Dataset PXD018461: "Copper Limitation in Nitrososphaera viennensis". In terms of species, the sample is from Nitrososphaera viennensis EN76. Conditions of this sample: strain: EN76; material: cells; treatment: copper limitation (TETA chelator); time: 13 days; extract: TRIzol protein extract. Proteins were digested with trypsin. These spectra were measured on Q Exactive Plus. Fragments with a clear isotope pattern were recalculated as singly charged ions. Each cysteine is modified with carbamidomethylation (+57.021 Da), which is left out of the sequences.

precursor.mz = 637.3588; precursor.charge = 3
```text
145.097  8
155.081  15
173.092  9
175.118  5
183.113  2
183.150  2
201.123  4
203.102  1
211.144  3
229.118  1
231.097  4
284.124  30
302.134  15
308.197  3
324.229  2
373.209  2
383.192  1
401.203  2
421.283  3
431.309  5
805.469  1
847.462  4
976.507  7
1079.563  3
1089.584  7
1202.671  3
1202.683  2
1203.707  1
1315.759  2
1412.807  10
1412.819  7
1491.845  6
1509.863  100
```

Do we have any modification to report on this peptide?
No, none.

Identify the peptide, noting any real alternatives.
ATEVPPLLLETAEDKKR (confidence 99%)

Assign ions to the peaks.
- 145.097: a2
- 155.081: b2-H2O
- 173.092: b2
- 175.118: y1
- 183.150: internal-PL-CO
- 201.123: internal-EV-CO
- 203.102: internal-TE-CO
- 211.144: internal-PL
- 229.118: internal-EV
- 231.097: internal-TE
- 284.124: b3-H2O
- 302.134: b3
- 308.197: internal-PPL
- 324.229: internal-PLL
- 373.209: a4
- 383.192: b4-H2O
- 401.203: b4
- 421.283: internal-PPLL
- 431.309: y3
- 847.462: y7
- 976.507: y8
- 1089.584: y9
- 1202.671: y10
- 1315.759: y11
- 1412.807: y12
- 1491.845: y13-H2O
- 1509.863: y13